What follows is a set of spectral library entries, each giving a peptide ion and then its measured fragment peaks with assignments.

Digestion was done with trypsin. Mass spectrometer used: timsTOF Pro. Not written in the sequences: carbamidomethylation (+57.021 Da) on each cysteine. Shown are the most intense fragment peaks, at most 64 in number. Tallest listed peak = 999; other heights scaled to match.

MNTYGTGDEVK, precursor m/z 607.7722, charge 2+
202.081:52
246.090:147 b2
247.088:69
302.095:72 int GDE
318.121:66
329.110:87
329.127:127 b3-H2O
334.141:77
347.141:51 b3
351.118:44
357.210:171 y3-H2O
365.187:61
377.147:72
406.174:69
407.172:86
409.150:99
414.669:47
419.162:52
430.172:72
455.176:57
465.074:54
473.644:44
477.179:51
487.150:57
513.242:89
523.258:58
524.579:48
536.218:76
541.265:71
543.271:72
547.270:311 y5
548.191:55
552.254:63
559.231:99
575.762:47
586.745:53
600.781:76
622.288:76
626.277:64
645.257:77
648.317:217 y6
648.341:53
664.791:51
687.332:159 y7-H2O
691.346:98
705.340:999 y7
706.262:82
737.288:199
738.356:73
808.321:88
833.331:44
833.391:50
868.405:437 y8
892.434:169
921.440:54
928.397:62
931.376:97
951.439:52 y9-H2O
969.451:386 y9
972.407:51
979.490:106
984.490:61
1065.472:154 y10-H2O
1083.496:96 y10
Chance of being right: 0.99

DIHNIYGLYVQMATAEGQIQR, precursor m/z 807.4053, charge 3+
263.135:80
286.120:92
331.140:121 int QMA
451.743:164 y8²⁺
478.245:68 y9-H2O²⁺
480.218:216 b4
487.756:78
542.779:69
545.269:287 b9²⁺
546.789:78
552.799:108
560.309:98
593.304:323 b5
593.363:76
594.806:164 b10²⁺
595.308:205 b10²⁺ isotope
601.339:783 y5
607.805:73 y11-H2O²⁺
658.836:181 b11²⁺
664.348:72
667.836:76
683.515:85
689.852:68
691.874:119
711.323:133
724.348:116 b12²⁺
725.363:127
728.363:122
730.384:600 y6
744.827:73
750.865:97 b13-H2O²⁺
756.364:177 b6
759.872:85 b13²⁺
772.718:70
774.692:86
780.724:115
797.140:92
801.399:228 parent-H2O³⁺
801.420:738 y7
813.396:130 b7
836.916:82 b15-H2O²⁺
885.454:79 y8-NH3
898.475:96 a8
902.468:989 y8
904.505:71
926.473:750 b8
955.491:193 y9-H2O
964.834:76
973.503:831 y9
1021.484:75
1029.576:71
1060.545:273
1087.537:291 y10-NH3
1089.539:999 b9
1104.541:415 y10
1188.621:91 b10
1190.602:367
1204.614:255
1232.602:339 y11
1316.668:190 b11
1619.779:140 b14
1968.448:190
2182.068:245
2438.141:153
Chance of being right: 0.99

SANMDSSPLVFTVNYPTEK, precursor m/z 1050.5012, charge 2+
328.111:10
361.116:10 int NMD
474.254:53 y4
519.194:11 b5
520.189:19
606.213:23 b6
638.327:18
657.240:16
658.208:19
675.243:24 b7-H2O
676.221:36 b7-NH3
688.321:11
691.102:13
693.249:47 b7
751.359:97 y6
751.383:14
758.828:11
768.276:22
802.896:18
811.693:17
840.719:11
849.426:25
903.385:30 b9
946.409:11
951.474:61 y8
984.436:13 b10-H2O
1002.457:41 b10
1004.457:16
1033.022:12
1041.489:18 parent-H2O²⁺
1041.908:12
1041.964:33
1043.450:17
1098.553:39 y9
1099.548:51 y9 isotope
1131.513:17 b11-H2O
1197.613:28 y10
1407.753:39 y12
1827.867:18 y16
1893.664:19
2062.827:15
2082.750:47
2082.970:69
2095.996:20
2099.058:72
2099.872:29
2099.989:999 parent
2100.745:121
2102.921:53
2116.954:38
2121.909:13
2127.957:17
2144.958:16
2200.084:21
3146.896:11
3148.152:33
3156.904:33
Chance of being right: 0.99

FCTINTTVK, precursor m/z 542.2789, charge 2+
244.073:179
246.179:101 y2
247.069:96
272.142:103
277.199:125
299.134:165
300.100:138
303.209:100
318.141:161
320.153:94
329.182:110 int TIN
339.166:156
348.227:197
349.153:118
353.175:118
371.174:100
380.195:201
382.167:107
382.723:161
396.192:127
413.216:109
426.229:112
428.713:138
430.229:306 int TINT
435.139:101
440.156:92
445.148:103
448.275:460 y4
476.221:101
495.254:188
513.268:152
524.288:136
531.281:183
540.221:96
558.225:98
560.252:107
562.321:999 y5
574.229:94
578.221:105
587.281:130
595.325:166
610.299:103
613.340:118
649.278:105
655.286:96
656.271:130
669.411:127
673.297:201
675.399:818 y6
694.435:221
712.321:118
726.396:125
732.421:139
744.385:129
745.380:101
757.329:94
759.428:172 y7-NH3
776.450:972 y7
827.462:192
846.466:101
857.507:121
918.486:230
919.447:96 b8-H2O
937.492:116
Chance of being right: 0.99

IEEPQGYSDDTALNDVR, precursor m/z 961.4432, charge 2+
274.187:12 y2
337.149:25
372.177:52 b3
389.214:21 y3
487.255:11
503.255:74 y4
529.235:14
534.188:11
560.287:10
597.291:15 b5
615.352:11
616.340:22 y5
654.309:40 b6
687.375:37 y6
719.818:13
728.837:11
767.703:15
768.347:22
776.884:10
788.427:19 y7
817.368:91 b7
822.869:18
840.381:105 y15²⁺
864.331:11
903.448:28 y8
905.408:18
933.444:15
943.921:19
948.443:14
1018.479:19 y9
1105.511:108 y10
1105.553:17
1171.560:13
1174.574:10
1268.576:35 y11
1325.582:10
1325.610:29
1454.645:10
1532.682:55
1550.707:999 y14
1661.731:19 y15-H2O
1679.750:202 y15
1878.900:15
1903.847:123
1904.884:58
1921.634:19
1921.874:836 parent
Chance of being right: 0.99